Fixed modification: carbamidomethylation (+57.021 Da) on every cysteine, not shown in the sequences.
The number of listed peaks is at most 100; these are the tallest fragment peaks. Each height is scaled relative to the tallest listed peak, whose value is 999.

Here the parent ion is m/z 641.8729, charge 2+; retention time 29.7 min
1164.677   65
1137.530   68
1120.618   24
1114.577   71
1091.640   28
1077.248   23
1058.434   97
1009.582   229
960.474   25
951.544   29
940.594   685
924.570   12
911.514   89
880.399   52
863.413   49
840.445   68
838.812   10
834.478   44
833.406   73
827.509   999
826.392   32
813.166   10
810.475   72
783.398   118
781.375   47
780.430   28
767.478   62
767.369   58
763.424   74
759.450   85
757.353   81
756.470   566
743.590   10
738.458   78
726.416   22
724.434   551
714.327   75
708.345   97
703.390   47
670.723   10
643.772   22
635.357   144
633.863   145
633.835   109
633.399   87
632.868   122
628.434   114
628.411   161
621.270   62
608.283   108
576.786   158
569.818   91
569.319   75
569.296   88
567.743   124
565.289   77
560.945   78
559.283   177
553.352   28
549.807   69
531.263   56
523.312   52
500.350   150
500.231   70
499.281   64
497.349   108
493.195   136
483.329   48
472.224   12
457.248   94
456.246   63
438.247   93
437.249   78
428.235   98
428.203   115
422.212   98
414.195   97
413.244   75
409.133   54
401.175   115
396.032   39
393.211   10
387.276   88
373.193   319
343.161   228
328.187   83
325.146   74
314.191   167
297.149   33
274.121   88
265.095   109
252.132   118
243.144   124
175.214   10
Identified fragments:
y7: 827.509
y8: 940.594
y6: 756.470
b3: 343.161
y5: 628.411
y4: 500.350
p-H2O 2+: 632.868
b7: 783.398
y3: 387.276
b3-H2O: 325.146
y7-NH3: 810.475
b4: 456.246
y4-NH3: 483.329
Top hit: ENVLAQQIVLR
Confidence in the match: near certain, 99%
Modifications: none
Mass error: -7.2 ppm
Cleavages seen: 6 of 10
Measured neutral mass: 1281.731 Da
Order not fixed by the main ion series: E1-V3, V9-R11

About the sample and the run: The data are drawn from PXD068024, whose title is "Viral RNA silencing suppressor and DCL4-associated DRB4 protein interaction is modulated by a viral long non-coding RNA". Species of origin: Nicotiana benthamiana. Sample conditions: material: leaf; treatment: TurboID-EYFP-p14 (bait); extract: streptavidin enrichment of biotinylated proteins; dose: 200 µM biotin; time: 40 h post-infiltration plus 6 h biotin; method: timsTOF Pro 2, DDA. The proteins had been digested by trypsin.